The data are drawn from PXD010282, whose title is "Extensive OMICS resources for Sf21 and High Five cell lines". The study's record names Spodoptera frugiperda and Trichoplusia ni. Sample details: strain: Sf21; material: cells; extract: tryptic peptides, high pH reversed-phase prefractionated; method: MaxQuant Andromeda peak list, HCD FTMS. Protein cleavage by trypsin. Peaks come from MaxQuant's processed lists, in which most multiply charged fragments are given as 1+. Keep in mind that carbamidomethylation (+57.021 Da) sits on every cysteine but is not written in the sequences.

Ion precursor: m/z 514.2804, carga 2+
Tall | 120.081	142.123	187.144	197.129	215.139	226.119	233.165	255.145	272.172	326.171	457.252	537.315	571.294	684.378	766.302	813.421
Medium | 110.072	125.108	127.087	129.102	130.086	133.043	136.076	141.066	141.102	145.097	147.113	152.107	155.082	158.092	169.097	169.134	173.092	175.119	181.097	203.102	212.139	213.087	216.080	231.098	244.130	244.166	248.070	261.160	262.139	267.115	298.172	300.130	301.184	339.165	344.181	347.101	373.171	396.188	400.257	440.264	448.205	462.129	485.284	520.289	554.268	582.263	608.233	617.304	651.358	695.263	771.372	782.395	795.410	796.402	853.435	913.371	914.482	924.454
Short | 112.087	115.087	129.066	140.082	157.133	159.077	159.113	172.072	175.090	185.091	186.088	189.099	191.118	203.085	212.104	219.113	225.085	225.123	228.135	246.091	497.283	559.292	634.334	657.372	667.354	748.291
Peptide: LTEINGQPR
Match confidence: 99%
PTMs: none | Precursor mass error: +0.4 ppm | Intensity explained: 47% | Cleavages seen: 6 of 8 | Neutral mass: 1026.546 Da
Matched peaks: 175.119 is y1+ +R | 272.172 is y2+ +P | 457.252 is y4+ +GQ | 571.294 is y5+ +N | 684.378 is y6+ +I | 813.421 is y7+ +E | 215.139 is b2+ +LT | 344.181 is b3+ +E | 853.435 is b8+ | 158.092 is y1-NH3+ | 255.145 is y2-NH3+ | 554.268 is y5-NH3+ | 667.354 is y6-NH3+ | 795.410 is y7-H2O+ | 796.402 is y7-NH3+ | 197.129 is b2-H2O+ | 326.171 is b3-H2O+ | 187.144 is a2+ | 172.072 is internal-NG | 186.088 is internal-GQ | 203.102 is internal-TE-CO | 213.087 is internal-TE-H2O | 226.119 is internal-QP | 228.135 is internal-IN | 231.098 is internal-TE | 300.130 is internal-NGQ | 112.087 is immonium R-NH3